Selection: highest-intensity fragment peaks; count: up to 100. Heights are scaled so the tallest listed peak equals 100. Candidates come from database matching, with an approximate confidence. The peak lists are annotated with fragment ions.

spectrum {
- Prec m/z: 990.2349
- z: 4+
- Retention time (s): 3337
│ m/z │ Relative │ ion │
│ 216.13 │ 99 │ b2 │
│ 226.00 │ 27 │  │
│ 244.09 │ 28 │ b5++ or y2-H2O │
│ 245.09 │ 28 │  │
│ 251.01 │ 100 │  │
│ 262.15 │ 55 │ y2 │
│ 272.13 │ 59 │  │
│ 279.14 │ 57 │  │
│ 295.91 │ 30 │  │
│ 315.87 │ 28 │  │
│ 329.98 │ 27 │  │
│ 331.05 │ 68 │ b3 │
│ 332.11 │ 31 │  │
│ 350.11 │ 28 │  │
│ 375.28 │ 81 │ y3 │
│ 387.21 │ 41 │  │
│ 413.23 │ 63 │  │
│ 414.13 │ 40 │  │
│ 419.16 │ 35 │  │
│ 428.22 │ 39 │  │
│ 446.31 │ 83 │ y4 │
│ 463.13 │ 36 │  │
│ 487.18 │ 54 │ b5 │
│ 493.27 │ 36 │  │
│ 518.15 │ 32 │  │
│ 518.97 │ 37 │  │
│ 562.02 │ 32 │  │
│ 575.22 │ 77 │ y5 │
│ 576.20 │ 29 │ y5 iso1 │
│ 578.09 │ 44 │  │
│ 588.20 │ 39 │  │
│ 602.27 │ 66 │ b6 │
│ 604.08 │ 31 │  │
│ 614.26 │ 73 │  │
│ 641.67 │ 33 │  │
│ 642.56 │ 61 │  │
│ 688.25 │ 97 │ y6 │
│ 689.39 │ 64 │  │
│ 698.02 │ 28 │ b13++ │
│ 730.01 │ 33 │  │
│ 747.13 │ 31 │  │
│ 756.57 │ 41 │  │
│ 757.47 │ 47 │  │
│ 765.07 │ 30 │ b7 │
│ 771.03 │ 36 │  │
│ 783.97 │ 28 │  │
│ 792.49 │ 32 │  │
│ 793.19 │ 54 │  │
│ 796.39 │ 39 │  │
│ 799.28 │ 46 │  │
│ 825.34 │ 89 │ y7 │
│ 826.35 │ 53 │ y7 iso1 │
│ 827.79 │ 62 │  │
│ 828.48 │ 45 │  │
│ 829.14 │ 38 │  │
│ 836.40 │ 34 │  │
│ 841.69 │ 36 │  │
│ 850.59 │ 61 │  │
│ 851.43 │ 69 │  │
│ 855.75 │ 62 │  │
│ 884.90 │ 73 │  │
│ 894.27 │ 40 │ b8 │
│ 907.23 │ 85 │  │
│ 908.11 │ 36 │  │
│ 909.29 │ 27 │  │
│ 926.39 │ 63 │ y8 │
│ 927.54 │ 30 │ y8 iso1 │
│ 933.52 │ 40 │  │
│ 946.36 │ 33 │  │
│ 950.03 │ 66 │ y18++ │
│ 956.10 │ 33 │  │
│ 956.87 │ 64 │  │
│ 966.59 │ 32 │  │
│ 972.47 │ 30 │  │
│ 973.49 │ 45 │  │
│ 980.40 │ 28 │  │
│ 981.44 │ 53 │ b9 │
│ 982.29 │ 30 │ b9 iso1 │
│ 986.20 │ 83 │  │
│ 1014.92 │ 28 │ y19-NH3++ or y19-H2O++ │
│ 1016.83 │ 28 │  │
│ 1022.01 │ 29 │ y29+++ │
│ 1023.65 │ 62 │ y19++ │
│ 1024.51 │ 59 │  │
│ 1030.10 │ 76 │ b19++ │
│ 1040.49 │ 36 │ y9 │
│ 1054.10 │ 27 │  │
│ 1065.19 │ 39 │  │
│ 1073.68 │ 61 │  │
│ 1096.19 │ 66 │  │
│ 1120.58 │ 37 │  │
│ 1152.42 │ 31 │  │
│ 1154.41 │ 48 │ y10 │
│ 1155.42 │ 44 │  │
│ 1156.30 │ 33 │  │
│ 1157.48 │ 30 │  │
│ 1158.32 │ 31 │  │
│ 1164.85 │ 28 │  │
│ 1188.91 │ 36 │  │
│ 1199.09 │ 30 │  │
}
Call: SKDGVDYESLDGQPAHLVFMIAATEGANNTHLEALSR with an M+1 precursor - 0.80; alternatively another sequence or form - 0.20
Measured neutral mass: 3956.910 Da (M+1 peak)

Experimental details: The sample comes from Bacillus subtilis subsp. subtilis NCIB 3610 = ATCC 6051 = DSM 10. The sample: strain: NCIB 3610; material: pellicle biofilm cells; time: 32 h. Protein digestion was performed with trypsin. These are HCD spectra. Low-resolution MS/MS; allow 0.5 m/z on fragment masses.